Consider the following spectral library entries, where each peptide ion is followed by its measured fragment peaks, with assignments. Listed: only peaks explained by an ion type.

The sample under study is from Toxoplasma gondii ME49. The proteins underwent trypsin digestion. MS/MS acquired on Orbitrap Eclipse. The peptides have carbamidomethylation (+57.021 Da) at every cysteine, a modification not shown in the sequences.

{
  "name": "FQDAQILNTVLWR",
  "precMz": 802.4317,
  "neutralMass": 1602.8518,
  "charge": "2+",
  "masses": [101.070, 120.080, 175.119, 244.093, 248.139, 259.107, 276.134, 315.129, 361.198, 374.134, 391.161, 428.212, 443.187, 462.199, 474.282, 573.230, 573.351, 674.400, 703.342, 719.894, 771.414, 788.442, 799.405, 901.527, 1014.610, 1125.642, 1142.669, 1213.709, 1311.707, 1328.735],
  "heights": [44, 536, 170, 65, 45, 105, 277, 152, 137, 82, 262, 43, 42, 129, 175, 51, 67, 86, 52, 45, 71, 406, 46, 1000, 717, 105, 517, 383, 56, 911],
  "annotation": ["imm Q", "imm F", "y1", "internal QD", "a2", "b2-NH3", "b2", "internal QDA", "y2", "b3-NH3", "b3", "internal DAQI", "internal QDAQ", "b4", "y3", "b5-NH3", "y4", "y5", "b6", "y12-H2O^2+", "y6-NH3", "y6", "b7-NH3", "y7", "y8", "y9-NH3", "y9", "y10", "y11-NH3", "y11"]
}
Estimated probability: 99%

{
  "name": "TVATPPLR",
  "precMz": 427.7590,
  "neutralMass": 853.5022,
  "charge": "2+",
  "masses": [74.060, 86.096, 173.092, 173.129, 175.119, 183.150, 201.124, 211.144, 241.659, 272.161, 318.696, 368.230, 385.256, 465.282, 482.309, 583.356, 636.383, 654.393],
  "heights": [51, 174, 37, 1000, 146, 77, 296, 31, 78, 57, 41, 27, 71, 137, 352, 153, 151, 858],
  "annotation": ["a1", "imm L/I", "internal AT", "a2", "y1", "internal PL-CO", "b2", "internal PL", "y4^2+", "b3", "y6-H2O^2+", "y3-NH3", "y3", "y4-NH3", "y4", "y5", "y6-H2O", "y6"]
}
Estimated probability: 99%

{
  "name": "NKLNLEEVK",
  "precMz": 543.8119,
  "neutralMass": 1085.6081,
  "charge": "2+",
  "masses": [84.080, 86.096, 129.102, 130.086, 147.113, 226.119, 228.135, 243.146, 246.181, 339.205, 356.229, 486.790, 487.246, 504.268, 535.298, 617.348, 731.395, 841.445, 844.477],
  "heights": [220, 172, 690, 106, 267, 350, 93, 137, 265, 96, 157, 177, 333, 92, 308, 134, 592, 121, 1000],
  "annotation": ["imm K-NH3", "imm L/I", "y1-H2O", "y1-NH3", "y1", "b2-NH3", "internal LN", "b2", "y2", "b3-NH3", "b3", "y8^2+", "y4-NH3", "y4", "precursor-NH3^2+", "y5", "y6", "b7", "y7"]
}
Estimated probability: 99%

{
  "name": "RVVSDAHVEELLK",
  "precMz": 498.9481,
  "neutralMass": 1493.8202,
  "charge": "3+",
  "masses": [102.055, 110.071, 120.080, 129.102, 130.086, 147.112, 383.204, 432.738, 434.250, 469.769, 497.260, 557.305, 561.782, 618.324, 628.342, 631.365, 730.433, 765.402],
  "heights": [85, 351, 103, 223, 200, 229, 492, 185, 88, 104, 442, 568, 1000, 227, 526, 100, 202, 142],
  "annotation": ["imm E", "imm H", "b2-NH3^2+", "y1-H2O", "y1-NH3", "y1", "b7^2+", "b8^2+", "y7^2+", "y8^2+", "b9^2+", "b5", "b10^2+", "b11^2+", "b6", "y5", "y6", "b7"]
}
Estimated probability: 99%

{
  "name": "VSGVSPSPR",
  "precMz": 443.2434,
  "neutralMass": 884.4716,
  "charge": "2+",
  "masses": [112.087, 159.112, 169.097, 175.119, 187.108, 226.119, 244.130, 272.172, 456.257, 543.289, 642.352, 699.378, 786.410],
  "heights": [112, 343, 128, 508, 246, 367, 238, 219, 369, 969, 173, 856, 1000],
  "annotation": ["imm R-NH3", "a2", "b2-H2O", "y1", "b2", "b3-H2O", "b3", "y2", "y4", "y5", "y6", "y7", "y8"]
}
Estimated probability: 99%